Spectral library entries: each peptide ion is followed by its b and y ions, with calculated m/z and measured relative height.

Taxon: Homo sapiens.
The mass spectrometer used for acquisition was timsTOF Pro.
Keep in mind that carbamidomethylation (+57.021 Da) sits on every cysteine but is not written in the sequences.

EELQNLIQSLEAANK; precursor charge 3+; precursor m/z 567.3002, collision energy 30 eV
[259.092,472] "b2"
[332.193,353] "y3"
[403.230,250] "y4"
[500.235,369] "b4"
[532.273,999] "y5"
[614.278,548] "b5"
[645.357,402] "y6"
[727.362,472] "b6"
[732.389,223] "y7"
[840.446,326] "b7"
[860.447,304] "y8"
[973.531,331] "y9"

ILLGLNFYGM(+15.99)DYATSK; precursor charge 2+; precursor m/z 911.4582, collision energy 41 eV
[335.193,695] "y3"
[340.259,268] "b3"
[397.281,890] "b4"
[406.230,927] "y4"
[510.365,999] "b5"
[569.293,420] "y5"
[624.408,608] "b6"
[771.476,326] "b7"
[888.377,478] "y8"
[1051.440,442] "y9"
[1198.509,311] "y10"
[1253.623,65] "b11"
[1312.551,384] "y11"
[1482.657,376] "y13"

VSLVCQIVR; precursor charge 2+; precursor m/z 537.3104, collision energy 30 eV
[387.271,548] "y3"
[515.330,801] "y4"
[675.361,616] "y5"
[774.429,999] "y6"
[887.513,215] "y7"
[974.545,485] "y8"

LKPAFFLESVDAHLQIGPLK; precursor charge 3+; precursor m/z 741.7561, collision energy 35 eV
[357.250,342] "y3"
[410.276,305] "b4"
[414.271,568] "y4"
[453.282,694] "y8^2+"
[488.801,579] "y9^2+"
[527.355,47] "y5"
[546.314,689] "y10^2+"
[624.337,494] "b11^2+"
[639.364,973] "y12^2+"
[655.414,568] "y6"
[703.886,547] "y13^2+"
[728.385,547] "b13^2+"
[760.428,536] "y14^2+"
[768.498,547] "y7"
[833.962,689] "y15^2+"
[848.956,541] "b15^2+"
[905.557,547] "y8"
[907.496,988] "y16^2+"
[934.009,999] "b17^2+"
[943.015,536] "y17^2+"
[946.540,279] "b8"
[976.594,778] "y9"
[991.541,999] "y18^2+"
[1055.588,573] "y19^2+"
[1091.621,400] "y10"
[1190.689,421] "y11"
[1277.721,305] "y12"
[1406.764,58] "y13"
[1519.848,342] "y14"
[1666.916,526] "y15"

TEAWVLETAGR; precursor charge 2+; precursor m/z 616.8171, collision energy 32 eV
[231.098,397] "b2"
[302.135,190] "b3"
[303.178,222] "y3"
[404.225,486] "y4"
[488.214,358] "b4"
[533.268,237] "y5"
[587.282,307] "b5"
[646.352,770] "y6"
[745.420,999] "y7"
[931.500,552] "y8"
[1002.537,245] "y9"

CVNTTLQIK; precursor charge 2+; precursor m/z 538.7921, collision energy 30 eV
[260.197,193] "y2"
[374.149,260] "b3"
[388.255,168] "y3"
[475.197,207] "b4"
[501.340,195] "y4"
[576.245,213] "b5"
[602.387,170] "y5"
[689.329,78] "b6"
[703.435,226] "y6"
[817.387,18] "b7"
[817.478,999] "y7"
[916.546,148] "y8"

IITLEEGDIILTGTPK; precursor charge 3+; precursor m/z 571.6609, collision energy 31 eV
[244.166,387] "y2"
[328.223,364] "b3"
[345.213,345] "y3"
[402.235,273] "y4"
[441.307,306] "b4"
[503.282,387] "y5"
[570.350,270] "b5"
[616.366,999] "y6"
[699.392,417] "b6"
[729.451,563] "y7"
[756.414,72] "b7"
[842.535,176] "y8"
[871.441,286] "b8"
[984.525,550] "b9"
[1272.668,202] "y12"